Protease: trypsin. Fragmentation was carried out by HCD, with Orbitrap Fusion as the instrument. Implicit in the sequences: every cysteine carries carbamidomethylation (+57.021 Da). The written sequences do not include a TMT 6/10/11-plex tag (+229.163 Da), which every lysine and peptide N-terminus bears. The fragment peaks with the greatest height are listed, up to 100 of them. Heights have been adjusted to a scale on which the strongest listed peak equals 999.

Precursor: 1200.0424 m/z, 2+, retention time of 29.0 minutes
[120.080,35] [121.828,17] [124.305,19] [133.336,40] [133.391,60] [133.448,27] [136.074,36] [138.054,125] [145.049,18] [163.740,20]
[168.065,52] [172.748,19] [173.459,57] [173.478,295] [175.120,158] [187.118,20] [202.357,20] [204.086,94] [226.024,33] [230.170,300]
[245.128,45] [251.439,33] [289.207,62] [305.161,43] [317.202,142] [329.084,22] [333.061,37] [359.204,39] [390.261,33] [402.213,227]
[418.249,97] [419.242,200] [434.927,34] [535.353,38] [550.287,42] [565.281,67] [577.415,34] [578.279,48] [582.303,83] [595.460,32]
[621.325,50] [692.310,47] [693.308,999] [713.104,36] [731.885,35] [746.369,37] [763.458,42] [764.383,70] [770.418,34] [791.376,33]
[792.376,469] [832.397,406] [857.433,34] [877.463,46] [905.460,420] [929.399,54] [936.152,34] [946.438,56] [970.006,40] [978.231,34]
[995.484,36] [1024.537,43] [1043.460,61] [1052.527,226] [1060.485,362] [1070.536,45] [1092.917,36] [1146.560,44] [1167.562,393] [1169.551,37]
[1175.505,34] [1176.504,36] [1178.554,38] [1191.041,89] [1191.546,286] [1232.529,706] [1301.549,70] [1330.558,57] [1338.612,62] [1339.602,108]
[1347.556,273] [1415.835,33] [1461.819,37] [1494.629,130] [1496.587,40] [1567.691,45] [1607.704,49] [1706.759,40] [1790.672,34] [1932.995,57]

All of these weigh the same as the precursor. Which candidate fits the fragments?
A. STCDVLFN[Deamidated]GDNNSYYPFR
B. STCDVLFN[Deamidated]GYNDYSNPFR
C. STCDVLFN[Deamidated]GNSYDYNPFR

A fits best. b and y ions matched to peaks: 21 for A, 16 for B and 17 for C.

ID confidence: confident
Identified fragments:
* 120.080 = Imm-F
* 136.074 = Imm-Y
* 175.120 = y1
* 230.170 = cleaved tag
* 245.128 = PF internal
* 289.207 = a1
* 305.161 = y2-NH3
* 317.202 = b1
* 402.213 = y3-NH3
* 418.249 = b2
* 419.242 = y3
* 550.287 = a3
* 565.281 = y4-NH3
* 578.279 = b3
* 582.303 = y4
* 693.308 = b4
* 764.383 = a5
* 792.376 = b5
* 832.397 = y6
* 877.463 = a6
* 905.460 = b6
* 946.438 = y7
* 1024.537 = a7
* 1043.460 = y8-NH3
* 1052.527 = b7
* 1060.485 = y8
* 1167.562 = b8
* 1175.505 = y9
* 1176.504 = y9+i
* 1191.041 = precursor-H2O^2
* 1232.529 = y10
* 1339.602 = b10
* 1347.556 = y11
* 1494.629 = y12
* 1567.691 = b12
* 1607.704 = y13